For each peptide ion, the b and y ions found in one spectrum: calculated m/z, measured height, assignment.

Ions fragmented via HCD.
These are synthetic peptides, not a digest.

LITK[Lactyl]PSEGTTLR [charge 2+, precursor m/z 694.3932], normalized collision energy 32
175.119	6	y1
227.175	16	b2
288.203	2	y2
328.223	2	b3
389.251	1	y3
430.727	9	y8(2+)
490.298	1	y4
528.339	3	b4
530.785	3	y9(2+)
547.320	4	y5
581.309	3	y10(2+)
607.337	1	b11(2+)
625.392	1	b5
637.851	1	y11(2+)
676.362	7	y6
763.394	6	y7
860.447	100	y8
1060.563	8	y9
1161.611	27	y10

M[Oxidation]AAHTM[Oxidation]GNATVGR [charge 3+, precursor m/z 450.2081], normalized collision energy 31
175.119	16	y1
216.632	6	y4(2+)
219.080	8	b2
232.140	43	y2
264.615	3	b5(2+)
290.117	5	b3
309.172	2	y6(2+)
331.209	99	y3
338.133	2	b6(2+)
366.644	2	b7(2+)
423.665	16	b8(2+)
427.176	19	b4
432.257	100	y4
459.184	5	b9(2+)
461.724	6	y9(2+)
503.294	83	y5
528.224	6	b5
530.254	2	y10(2+)
565.772	17	y11(2+)
601.291	9	y12(2+)
617.337	13	y6
674.358	49	y7
675.259	1	b6
732.280	6	b7
821.393	5	y8
846.323	6	b8
917.360	3	b9
922.441	5	y9
1059.500	1	y10

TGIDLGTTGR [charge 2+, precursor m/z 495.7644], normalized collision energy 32
159.076	24	b2
175.119	100	y1
232.140	8	y2
333.188	10	y3
360.188	2	y7(2+)
387.187	20	b4
434.236	12	y4
445.241	3	y9(2+)
491.257	60	y5
500.271	9	b5
557.293	13	b6
604.341	18	y6
719.368	47	y7
832.452	4	y8
889.474	15	y9

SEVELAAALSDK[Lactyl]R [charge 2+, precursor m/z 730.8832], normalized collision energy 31
175.119	20	y1
217.082	73	b2
316.150	43	b3
375.235	57	y2
445.193	36	b4
490.262	15	y3
558.277	15	b5
573.312	2	y10(2+)
577.294	50	y4
622.846	1	y11(2+)
629.314	11	b6
690.378	47	y5
700.351	23	b7
761.415	62	y6
771.388	7	b8
832.452	98	y7
884.472	1	b9
903.489	100	y8
1016.573	49	y9
1145.616	26	y10
1244.684	4	y11